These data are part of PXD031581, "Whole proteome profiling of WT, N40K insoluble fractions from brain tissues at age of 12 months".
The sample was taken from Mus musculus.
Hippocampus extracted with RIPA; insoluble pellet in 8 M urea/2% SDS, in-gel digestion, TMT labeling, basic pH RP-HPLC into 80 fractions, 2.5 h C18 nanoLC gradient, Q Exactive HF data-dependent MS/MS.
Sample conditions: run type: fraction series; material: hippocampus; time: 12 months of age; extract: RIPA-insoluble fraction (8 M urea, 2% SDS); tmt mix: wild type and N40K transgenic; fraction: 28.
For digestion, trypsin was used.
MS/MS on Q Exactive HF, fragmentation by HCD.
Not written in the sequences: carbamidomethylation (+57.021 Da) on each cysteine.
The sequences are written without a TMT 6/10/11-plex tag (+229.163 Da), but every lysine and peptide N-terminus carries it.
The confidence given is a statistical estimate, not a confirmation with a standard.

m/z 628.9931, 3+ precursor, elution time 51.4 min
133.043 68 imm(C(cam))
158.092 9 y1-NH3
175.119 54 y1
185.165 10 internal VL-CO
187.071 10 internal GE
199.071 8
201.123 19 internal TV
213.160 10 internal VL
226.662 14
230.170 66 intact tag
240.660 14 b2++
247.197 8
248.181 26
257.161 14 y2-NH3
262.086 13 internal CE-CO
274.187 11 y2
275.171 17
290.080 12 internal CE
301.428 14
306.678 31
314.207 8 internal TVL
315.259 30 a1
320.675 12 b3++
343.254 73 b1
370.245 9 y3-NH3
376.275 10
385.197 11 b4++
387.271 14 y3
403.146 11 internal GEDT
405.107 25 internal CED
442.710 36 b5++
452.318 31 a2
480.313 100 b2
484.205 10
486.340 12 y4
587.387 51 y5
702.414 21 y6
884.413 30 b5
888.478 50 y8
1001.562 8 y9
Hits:
- LHCEDIGEDTVLVR | 0.99
Chemical formula: C77[13C]4H134N21[15N]O27S
Monoisotopic mass: 1883.9614 Da
Intensity explained: 86%
Bonds covered: 12 of 13
Precursor neutral mass: 1883.957 Da
Residues the ladder does not order: G7-E8